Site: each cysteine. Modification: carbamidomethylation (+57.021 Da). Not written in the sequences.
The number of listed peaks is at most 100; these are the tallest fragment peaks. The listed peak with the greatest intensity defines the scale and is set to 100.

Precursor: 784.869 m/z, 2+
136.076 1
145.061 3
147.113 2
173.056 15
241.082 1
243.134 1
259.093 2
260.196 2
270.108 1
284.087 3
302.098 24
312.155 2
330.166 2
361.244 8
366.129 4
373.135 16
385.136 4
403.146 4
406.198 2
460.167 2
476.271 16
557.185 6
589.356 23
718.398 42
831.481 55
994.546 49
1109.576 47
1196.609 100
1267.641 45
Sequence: (+43.01)-EEASDYLELDTIK
How sure: 85%
Other possibilities: other (confidence 15%)
Modified residues: carbamylation on the N-terminus; Share of listed intensity explained: 98%
Marked peaks:
m/z 136.076: imm Y
m/z 145.061: a_1
m/z 147.113: y_1
m/z 173.056: b_1
m/z 243.134: LE internal
m/z 260.196: y_2
m/z 284.087: b_2-H2O
m/z 302.098: b_2
m/z 312.155: LDT-H2O internal
m/z 330.166: LDT internal
m/z 361.244: y_3
m/z 366.129: SDY internal
m/z 373.135: b_3
m/z 403.146: EASD internal
m/z 406.198: YLE internal
m/z 460.167: b_4
m/z 476.271: y_4
m/z 557.185: b_5-H2O
m/z 589.356: y_5
m/z 718.398: y_6
m/z 831.481: y_7
m/z 994.546: y_8
m/z 1109.576: y_9
m/z 1196.609: y_10
m/z 1267.641: y_11

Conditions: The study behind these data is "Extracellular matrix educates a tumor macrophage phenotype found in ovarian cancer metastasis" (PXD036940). The origin of the sample is Homo sapiens. Cleaved with trypsin. Analysis was carried out on Q Exactive.